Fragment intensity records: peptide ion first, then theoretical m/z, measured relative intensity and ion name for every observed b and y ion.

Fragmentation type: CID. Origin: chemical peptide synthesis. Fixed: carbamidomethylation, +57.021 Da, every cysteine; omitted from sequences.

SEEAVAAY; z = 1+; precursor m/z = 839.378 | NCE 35
346.124 3% (b3)
417.162 6% (b4)
423.224 2% (y4)
516.230 19% (b5)
587.267 34% (b6)
623.304 3% (y6)
658.304 100% (b7)

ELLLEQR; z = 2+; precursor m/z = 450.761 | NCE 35
175.119 5% (y1)
243.134 13% (b2)
273.156 1% (y4^2)
303.178 34% (y2)
329.698 22% (y5^2)
356.218 8% (b3)
432.220 100% (y3)
469.302 3% (b4)
545.304 43% (y4)
598.345 2% (b5)
658.388 21% (y5)
726.403 1% (b6)

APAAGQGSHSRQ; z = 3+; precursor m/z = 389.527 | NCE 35
169.097 9% (b2)
240.134 4% (b3)
311.171 6% (b4)
428.705 28% (y8^2)
464.223 23% (y9^2)
499.742 100% (y10^2)
548.268 13% (y11^2)

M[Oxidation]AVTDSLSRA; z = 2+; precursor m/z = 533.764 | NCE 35
219.080 28% (b2)
246.156 3% (y2)
318.148 60% (b3)
333.188 15% (y3)
375.193 2% (y7^2)
419.196 12% (b4)
446.272 7% (y4)
460.246 3% (y9^2)
489.240 47% (b9^2)
648.331 21% (y6)
734.339 6% (b7)
749.379 100% (y7)
821.371 4% (b8)
848.447 33% (y8)
919.484 3% (y9)

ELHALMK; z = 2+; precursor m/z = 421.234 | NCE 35
147.113 22% (y1)
226.119 13% (b4^2)
243.134 21% (b2)
278.153 26% (y2)
300.170 100% (y5^2)
348.181 3% (b6^2)
356.712 42% (y6^2)
380.193 23% (b3)
391.237 43% (y3)
451.230 12% (b4)
462.274 64% (y4)
564.314 14% (b5)
599.333 81% (y5)
695.354 45% (b6)
712.417 6% (y6)

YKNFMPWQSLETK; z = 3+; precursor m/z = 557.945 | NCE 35
248.160 5% (y2)
292.166 2% (b2)
342.662 8% (b5^2)
353.193 5% (y6^2)
377.203 4% (y3)
391.189 3% (b6^2)
446.232 4% (y7^2)
484.228 15% (b7^2)
490.287 5% (y4)
494.759 100% (y8^2)
548.258 18% (b8^2)
577.319 28% (y5)
591.774 2% (b9^2)
648.316 2% (b10^2)
684.317 41% (b5)
690.834 3% (y11^2)
705.378 22% (y6)
712.837 6% (b11^2)
754.882 2% (y12^2)
763.361 2% (b12^2)
781.370 2% (b6)
891.457 4% (y7)
967.449 3% (b7)
988.510 15% (y8)

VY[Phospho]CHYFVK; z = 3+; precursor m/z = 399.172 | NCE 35
147.113 12% (y1)
246.181 6% (y2)
278.660 7% (y4^2)
320.601 28% (b4^2)
343.105 18% (b2)
347.190 3% (y5^2)
393.250 32% (y3)
402.133 1% (b5^2)
427.205 57% (y6^2)
475.667 34% (b6^2)
503.136 2% (b3)
525.201 12% (b7^2)
548.720 100% (y7^2)
556.313 29% (y4)
640.195 14% (b4)
693.372 3% (y5)
803.258 3% (b5)
950.327 13% (b6)

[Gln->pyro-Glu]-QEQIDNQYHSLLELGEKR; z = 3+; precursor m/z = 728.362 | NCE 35
241.082 4% (b2)
301.685 3% (y5^2)
303.214 4% (y2)
369.140 28% (b3)
422.748 2% (y7^2)
432.257 1% (y3)
479.290 1% (y8^2)
482.225 7% (b4)
489.278 10% (y4)
522.806 4% (y9^2)
570.241 3% (b9^2)
591.336 5% (y10^2)
597.251 7% (b5)
602.362 8% (y5)
613.757 2% (b10^2)
670.299 5% (b11^2)
672.867 13% (y11^2)
711.294 9% (b6)
736.896 1% (y12^2)
791.363 1% (b13^2)
793.918 33% (y13^2)
839.353 3% (b7)
844.489 5% (y7)
847.905 1% (b14^2)
851.431 100% (y14^2)
876.415 2% (b15^2)
907.973 27% (y15^2)
957.573 2% (y8)
972.003 2% (y16^2)
1002.416 2% (b8)
1044.605 3% (y9)
1139.475 1% (b9)
1181.664 2% (y10)
1339.591 3% (b11)

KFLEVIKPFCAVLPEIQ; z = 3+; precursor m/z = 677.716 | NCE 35
260.160 6% (y2)
486.256 22% (y4)
599.340 6% (y5)
716.905 9% (b12^2)
730.450 9% (b6)
773.447 69% (b13^2)
886.494 100% (b15^2)
929.476 6% (y8)

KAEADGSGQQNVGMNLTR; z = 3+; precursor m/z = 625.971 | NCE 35
276.167 5% (y2)
329.182 2% (b3)
389.251 3% (y3)
395.716 2% (y7^2)
400.219 3% (b4)
422.693 3% (b9^2)
452.737 3% (y8^2)
486.723 7% (b10^2)
503.294 12% (y4)
515.246 4% (b5)
516.766 5% (y9^2)
543.744 27% (b11^2)
572.267 4% (b6)
580.796 4% (y10^2)
593.278 87% (b12^2)
609.306 10% (y11^2)
634.334 9% (y5)
659.299 5% (b7)
681.333 4% (y13^2)
687.309 7% (b14^2)
691.356 100% (y6)
716.321 3% (b8)
738.847 1% (y14^2)
744.331 6% (b15^2)
774.365 3% (y15^2)
790.424 10% (y7)
800.873 15% (b16^2)
838.886 3% (y16^2)
844.380 8% (b9)
851.397 7% (b17^2)
874.405 2% (y17^2)
904.467 8% (y8)
972.438 3% (b10)
1032.526 2% (y9)
1086.481 2% (b11)

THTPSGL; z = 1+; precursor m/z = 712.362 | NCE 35
239.114 29% (b2)
276.155 5% (y3)
340.162 100% (b3)
373.208 70% (y4)
474.256 90% (y5)
524.246 4% (b5)
581.268 6% (b6)
611.315 2% (y6)

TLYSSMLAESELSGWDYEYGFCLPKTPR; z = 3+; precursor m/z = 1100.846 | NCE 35
373.219 2% (y3)
436.245 3% (y7^2)
509.779 1% (y8^2)
538.289 6% (y9^2)
598.367 12% (y5)
619.821 7% (y10^2)
683.307 4% (b6)
684.342 4% (y11^2)
711.451 2% (y6)
765.874 9% (y12^2)
796.391 5% (b7)
823.388 13% (y13^2)
867.428 5% (b8)
871.482 3% (y7)
916.427 18% (y14^2)
944.938 82% (y15^2)
988.454 64% (y16^2)
996.471 7% (b9)
1018.550 2% (y8)
1044.996 38% (y17^2)
1075.572 5% (y9)
1083.503 12% (b10)
1109.517 3% (y18^2)
1153.033 63% (y19^2)
1212.545 3% (b11)
1217.555 63% (y20^2)
1238.635 4% (y10)
1253.073 100% (y21^2)
1309.615 54% (y22^2)
1325.629 8% (b12)
1375.135 10% (y23^2)
1412.661 8% (b13)
1418.651 20% (y24^2)
1462.167 31% (y25^2)
1464.659 2% (b25^2)
1469.683 2% (b14)
1530.741 2% (y12)
1543.699 33% (y26^2)
1645.768 1% (y13)
1655.762 2% (b15)

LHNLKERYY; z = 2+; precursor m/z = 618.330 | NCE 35
251.150 44% (b2)
345.145 3% (y2)
365.193 20% (b3)
446.262 8% (b7^2)
478.277 20% (b4)
493.259 16% (y7^2)
501.246 15% (y3)
527.793 42% (b8^2)
561.788 82% (y8^2)
606.372 2% (b5)
630.288 24% (y4)
735.415 4% (b6)
758.383 38% (y5)
871.467 32% (y6)
891.516 5% (b7)
985.510 100% (y7)